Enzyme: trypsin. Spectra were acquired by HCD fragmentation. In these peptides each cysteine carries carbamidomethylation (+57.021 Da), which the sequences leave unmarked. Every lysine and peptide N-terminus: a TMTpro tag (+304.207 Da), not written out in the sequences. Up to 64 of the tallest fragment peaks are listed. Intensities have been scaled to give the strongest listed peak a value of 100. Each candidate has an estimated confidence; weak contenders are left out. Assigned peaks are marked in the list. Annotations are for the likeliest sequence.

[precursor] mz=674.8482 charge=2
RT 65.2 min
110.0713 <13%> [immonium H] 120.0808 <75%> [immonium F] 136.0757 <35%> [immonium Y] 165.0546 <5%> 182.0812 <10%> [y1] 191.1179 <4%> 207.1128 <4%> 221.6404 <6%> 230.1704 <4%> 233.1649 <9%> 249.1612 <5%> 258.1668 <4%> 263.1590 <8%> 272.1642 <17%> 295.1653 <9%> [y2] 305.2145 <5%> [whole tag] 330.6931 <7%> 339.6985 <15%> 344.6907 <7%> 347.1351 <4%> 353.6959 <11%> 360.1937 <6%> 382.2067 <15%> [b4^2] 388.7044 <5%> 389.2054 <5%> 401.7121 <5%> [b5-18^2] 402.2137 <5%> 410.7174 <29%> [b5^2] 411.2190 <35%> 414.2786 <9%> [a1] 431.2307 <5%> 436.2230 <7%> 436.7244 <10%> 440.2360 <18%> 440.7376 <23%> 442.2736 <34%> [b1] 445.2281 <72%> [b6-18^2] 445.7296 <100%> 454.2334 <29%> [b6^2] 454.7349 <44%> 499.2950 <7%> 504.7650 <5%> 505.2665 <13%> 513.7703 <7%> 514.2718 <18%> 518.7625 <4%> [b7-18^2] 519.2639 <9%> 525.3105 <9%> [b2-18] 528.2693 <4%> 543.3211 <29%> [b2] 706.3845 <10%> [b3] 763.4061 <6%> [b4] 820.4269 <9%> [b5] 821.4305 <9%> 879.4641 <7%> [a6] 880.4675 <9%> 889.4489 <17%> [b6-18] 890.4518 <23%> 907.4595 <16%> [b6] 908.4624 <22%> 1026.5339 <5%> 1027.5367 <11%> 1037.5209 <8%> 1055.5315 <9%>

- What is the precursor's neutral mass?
  It is 1347.682 Da, since (m/z − 1.00728) × 2 gives that value.

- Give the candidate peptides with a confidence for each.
  HTYGGSFLY (prob. 0.99)

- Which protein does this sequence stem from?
  Electron transfer flavoprotein-ubiquinone oxidoreductase, mitochondrial (Etfdh, Q921G7, Mus musculus), residues 301 to 309.

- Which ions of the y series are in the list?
  y1 and y2.